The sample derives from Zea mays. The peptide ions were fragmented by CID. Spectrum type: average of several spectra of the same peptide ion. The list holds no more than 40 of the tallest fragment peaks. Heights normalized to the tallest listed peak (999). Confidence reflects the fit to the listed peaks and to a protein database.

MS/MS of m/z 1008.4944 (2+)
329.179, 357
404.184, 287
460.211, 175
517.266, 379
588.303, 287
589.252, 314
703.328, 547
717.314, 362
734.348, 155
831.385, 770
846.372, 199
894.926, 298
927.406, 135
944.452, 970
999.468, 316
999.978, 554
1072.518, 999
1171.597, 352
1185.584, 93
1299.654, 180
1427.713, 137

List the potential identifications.
VQTMEQQVQLQDALNDR
Conf.: confident, 99%
Also possible: none

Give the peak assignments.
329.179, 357 b3
404.184, 287 y3
460.211, 175 b4
517.266, 379 y4
588.303, 287 y5
589.252, 314 b5
703.328, 547 y6
717.314, 362 b6
734.348, 155 n/a
831.385, 770 y7
846.372, 199 n/a
894.926, 298 y15 2+
927.406, 135 b8-NH3
944.452, 970 b8
999.468, 316 parent-H2O 2+
999.978, 554 parent-NH3 2+
1072.518, 999 n/a
1171.597, 352 y10
1185.584, 93 b10
1299.654, 180 y11
1427.713, 137 y12